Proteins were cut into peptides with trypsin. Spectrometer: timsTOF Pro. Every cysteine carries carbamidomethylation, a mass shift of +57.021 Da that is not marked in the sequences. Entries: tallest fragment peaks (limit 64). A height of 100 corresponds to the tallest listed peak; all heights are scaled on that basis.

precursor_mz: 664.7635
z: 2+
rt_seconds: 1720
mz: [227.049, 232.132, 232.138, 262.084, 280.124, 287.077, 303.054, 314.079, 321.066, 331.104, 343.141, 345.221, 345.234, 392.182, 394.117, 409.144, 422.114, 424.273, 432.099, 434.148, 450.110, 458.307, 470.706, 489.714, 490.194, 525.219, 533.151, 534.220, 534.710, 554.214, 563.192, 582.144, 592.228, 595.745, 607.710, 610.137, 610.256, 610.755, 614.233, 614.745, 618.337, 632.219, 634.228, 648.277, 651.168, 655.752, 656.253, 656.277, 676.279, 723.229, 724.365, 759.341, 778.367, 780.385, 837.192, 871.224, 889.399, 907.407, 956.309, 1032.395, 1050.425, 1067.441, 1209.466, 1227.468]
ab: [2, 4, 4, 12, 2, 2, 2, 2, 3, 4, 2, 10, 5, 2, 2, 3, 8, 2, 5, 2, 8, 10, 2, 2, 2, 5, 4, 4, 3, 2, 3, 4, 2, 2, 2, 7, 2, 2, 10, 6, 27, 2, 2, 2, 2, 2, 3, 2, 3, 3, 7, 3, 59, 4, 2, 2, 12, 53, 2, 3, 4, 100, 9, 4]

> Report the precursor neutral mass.
1327.512 Da, obtained as 2 × (m/z − 1.00728).

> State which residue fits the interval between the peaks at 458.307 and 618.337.
Taking the difference yields 160.030, in agreement with cysteine (C) with carbamidomethylation, residue mass 160.031.

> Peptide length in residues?
10 amino acid residues.

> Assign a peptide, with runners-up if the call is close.
TCCECCLLGR
Est. probability: 0.99

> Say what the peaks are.
y2 at 232.138, y3 at 345.221, y4 at 458.307, y5 at 618.337, y6 at 778.367, y7 at 907.407, y8 at 1067.441, y8++ at 534.220, y9 at 1227.468, y9++ at 614.233, b2 at 262.084, b3 at 422.114, b6 at 871.224, y7-H2O at 889.399, y8-NH3 at 1050.425, y8-H2O++ at 525.219, y9-H2O at 1209.466, b4-H2O at 533.151, a3 at 394.117, prec-H2O++ at 655.752, prec-NH3++ at 656.253, internal CC at 321.066, internal CCE-H2O at 432.099, internal CCL at 434.148, internal CCE at 450.110, internal ECCL at 563.192, internal CCEC at 610.137

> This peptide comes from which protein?
Fibulin-1 (fbln1, A0A6P6JCM0, Carassius auratus), residues 101 to 110; number of other genes with the same peptide: 23.

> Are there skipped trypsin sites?
There are none.

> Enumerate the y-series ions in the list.
y2, y3, y4, y5, y6, y7, y8 and y9.

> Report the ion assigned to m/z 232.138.
m/z 232.138 corresponds to y2, i.e. the last 2 residues (GR), charge 1+.